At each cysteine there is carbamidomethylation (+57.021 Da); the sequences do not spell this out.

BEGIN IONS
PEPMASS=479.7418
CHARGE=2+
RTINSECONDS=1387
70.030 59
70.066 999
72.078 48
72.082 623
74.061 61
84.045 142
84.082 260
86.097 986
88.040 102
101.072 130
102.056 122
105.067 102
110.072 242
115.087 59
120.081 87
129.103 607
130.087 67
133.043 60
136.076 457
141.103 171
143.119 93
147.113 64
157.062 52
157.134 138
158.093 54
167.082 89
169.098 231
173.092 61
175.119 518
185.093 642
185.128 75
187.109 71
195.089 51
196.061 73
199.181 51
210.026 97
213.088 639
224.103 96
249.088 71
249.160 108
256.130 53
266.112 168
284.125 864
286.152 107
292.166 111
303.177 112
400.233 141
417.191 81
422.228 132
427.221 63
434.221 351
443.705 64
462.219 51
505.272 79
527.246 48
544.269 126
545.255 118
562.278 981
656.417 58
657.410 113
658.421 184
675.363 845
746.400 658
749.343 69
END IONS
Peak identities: 175.119 y1, 303.177 y2, 434.221 y3, 562.278 y4, 675.363 y5, 746.400 y6, 422.228 y7^2+, 213.088 b2, 284.125 b3, 158.093 y1-17, 286.152 y2-17, 417.191 y3-17, 544.269 y4-18, 545.255 y4-17, 266.112 b3-18, 88.040 a1, 185.093 a2, 256.130 a3, 141.103 int. PA-28, 157.134 int. AI-28, 169.098 int. PA, 185.128 int. AI, 70.066 immonium P, 84.045 immonium Q-17, 86.097 immonium L/I, 101.072 immonium Q
Top hit: DPAIQMQR
Reliability: 99%
Formula: C39H67N13O13S; Precursor mass error: -1.2 ppm; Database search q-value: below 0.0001; Precursor neutral mass: 957.469 Da; Residues whose order the peaks leave open: none

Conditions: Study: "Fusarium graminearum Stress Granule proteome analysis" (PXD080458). The sample comes from Fusarium graminearum. The enzyme used for digestion was trypsin. Instrument for these spectra: Q Exactive.